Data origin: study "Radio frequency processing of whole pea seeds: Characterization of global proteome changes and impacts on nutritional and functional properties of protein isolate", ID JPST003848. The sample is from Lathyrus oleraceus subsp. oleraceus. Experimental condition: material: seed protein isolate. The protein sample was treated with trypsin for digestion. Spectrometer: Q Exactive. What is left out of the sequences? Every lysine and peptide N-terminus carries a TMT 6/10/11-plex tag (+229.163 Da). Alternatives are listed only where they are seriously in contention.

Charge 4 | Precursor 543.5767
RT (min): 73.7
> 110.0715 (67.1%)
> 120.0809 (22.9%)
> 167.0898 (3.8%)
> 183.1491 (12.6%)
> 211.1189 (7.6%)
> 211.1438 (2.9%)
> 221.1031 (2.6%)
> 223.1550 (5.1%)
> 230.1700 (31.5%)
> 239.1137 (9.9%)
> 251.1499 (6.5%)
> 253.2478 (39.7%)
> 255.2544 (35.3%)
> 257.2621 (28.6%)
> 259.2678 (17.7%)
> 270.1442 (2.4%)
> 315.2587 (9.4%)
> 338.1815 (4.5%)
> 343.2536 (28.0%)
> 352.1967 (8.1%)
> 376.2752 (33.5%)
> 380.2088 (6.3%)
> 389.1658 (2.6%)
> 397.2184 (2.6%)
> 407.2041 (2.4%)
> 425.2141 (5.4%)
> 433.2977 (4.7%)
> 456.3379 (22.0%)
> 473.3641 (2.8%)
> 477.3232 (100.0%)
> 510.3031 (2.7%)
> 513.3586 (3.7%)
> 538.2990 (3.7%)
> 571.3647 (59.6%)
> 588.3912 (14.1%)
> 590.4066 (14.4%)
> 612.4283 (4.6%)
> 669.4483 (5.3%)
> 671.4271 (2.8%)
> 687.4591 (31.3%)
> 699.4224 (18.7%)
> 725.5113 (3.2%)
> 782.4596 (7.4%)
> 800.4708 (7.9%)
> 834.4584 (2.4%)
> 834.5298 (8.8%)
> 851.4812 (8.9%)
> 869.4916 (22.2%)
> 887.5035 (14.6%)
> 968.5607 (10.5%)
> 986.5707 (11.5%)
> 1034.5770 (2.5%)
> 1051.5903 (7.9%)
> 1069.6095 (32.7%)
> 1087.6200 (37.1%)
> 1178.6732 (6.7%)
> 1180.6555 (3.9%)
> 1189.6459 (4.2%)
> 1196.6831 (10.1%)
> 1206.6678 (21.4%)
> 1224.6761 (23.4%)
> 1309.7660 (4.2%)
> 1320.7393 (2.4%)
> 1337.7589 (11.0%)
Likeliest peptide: LLDQTSVTHLFPITK (secure, 99%)
Modifications: only the fixed ones; Formula: C95[13C]8H169N21[15N]2O27; Theoretical neutral mass: 2170.2767 Da; Error: +0.4 ppm; Intensity explained: 77%; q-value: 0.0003; Order not shown by the fragments: none
Matched peaks:
y1	376.2752
y2	477.3232
y3	590.4066
y4	687.4591
y5	834.5298
b1	343.2536
b2	456.3379
b3	571.3647
b4	699.4224
b5	800.4708
b6	887.5035
b7	986.5707
b8	1087.6200
b9	1224.6761
b10	1337.7589
y4-H2O	669.4483
b5-H2O	782.4596
b6-H2O	869.4916
b7-H2O	968.5607
b8-H2O	1069.6095
b9-H2O	1206.6678
b10-NH3	1320.7393
a1	315.2587
a4	671.4271
a9	1196.6831
a10	1309.7660
internal PI-CO	183.1491
internal TH-CO	211.1189
internal PI	211.1438
internal TH-H2O	221.1031
internal HL-CO	223.1550
internal TH	239.1137
internal HL	251.1499
internal VTH	338.1815
internal THL	352.1967
internal SVTH	425.2141
H immonium	110.0715
F immonium	120.0809
cleaved tag	230.1700